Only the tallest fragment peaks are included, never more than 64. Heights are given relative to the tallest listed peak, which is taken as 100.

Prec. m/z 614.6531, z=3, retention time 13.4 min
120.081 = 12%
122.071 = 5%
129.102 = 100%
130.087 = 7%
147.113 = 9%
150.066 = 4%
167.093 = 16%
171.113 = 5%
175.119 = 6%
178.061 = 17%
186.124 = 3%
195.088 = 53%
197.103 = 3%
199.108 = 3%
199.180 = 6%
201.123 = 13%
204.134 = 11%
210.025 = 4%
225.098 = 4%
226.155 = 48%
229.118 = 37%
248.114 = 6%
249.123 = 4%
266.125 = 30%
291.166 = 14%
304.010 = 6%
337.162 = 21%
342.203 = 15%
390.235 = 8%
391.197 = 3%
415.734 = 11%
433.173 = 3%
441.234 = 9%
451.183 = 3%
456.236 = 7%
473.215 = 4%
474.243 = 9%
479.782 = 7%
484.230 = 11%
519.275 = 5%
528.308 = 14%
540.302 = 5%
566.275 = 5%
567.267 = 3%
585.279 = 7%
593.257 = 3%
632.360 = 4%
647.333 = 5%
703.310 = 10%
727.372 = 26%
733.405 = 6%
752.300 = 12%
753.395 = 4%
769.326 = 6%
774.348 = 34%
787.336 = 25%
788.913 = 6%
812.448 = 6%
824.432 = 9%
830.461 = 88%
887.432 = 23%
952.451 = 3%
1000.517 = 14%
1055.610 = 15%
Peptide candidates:
1. GHAAFTSDPKPTIEVSGK (prob. 0.99)
Modified residues: none
Molecular formula: C81H128N22O27
Theoretical neutral mass: 1840.9319 Da
Mass error: +3.0 ppm
Explained intensity: 69%
Cleavages seen: 15 of 17
Source protein: Glutathione reductase, mitochondrial (GSR, P00390)
Residues: 172-189
Taxon: Homo sapiens
Measured neutral mass: 1840.937 Da
Annotation: 129.102 [y1-H2O], 830.461 [y8], 195.088 [b2], 226.155 [int. PK], 266.125 [b3], 787.336 [b8], 337.162 [b4], 167.093 [a2], 1055.610 [y10], 528.308 [y10^2], 291.166 [y3], 120.081 [imm(F)], 484.230 [b5], 204.134 [y2], 415.734 [y8^2], 147.113 [y1], 441.234 [int. PTIE], 824.432 [y16^2], 390.235 [y4], 130.087 [y1-NH3], 479.782 [y9^2], 585.279 [b6], 456.236 [a5], 769.326 [b8-H2O], 733.405 [y7], 788.913 [y15^2], 248.114 [b3-H2O], 812.448 [y8-H2O], 519.275 [y5], 171.113 [int. PT-CO], 540.302 [int. PTIEV], 249.123 [int. FT], 753.395 [y14^2], 632.360 [y6], 451.183 [int. FTSD], 391.197 [int. AAFT], 567.267 [b6-H2O], 199.108 [int. PT], 186.124 [y2-H2O]
Apparently also in the isolation window: VEIIANDQGNR (2+), giving 175.119 [y1], 229.118 [b2], 342.203 [b3], 474.243 [y4], 703.310 [y6], 774.348 [y7], 887.432 [y8], 1000.517 [y9]

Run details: The specimen is from Homo sapiens. The sample: material: oocyte (single cell); time: germinal vesicle stage; treatment: none (immature). The protein sample was treated with trypsin for digestion. The instrument was Q Exactive HF, and the fragmentation method was HCD.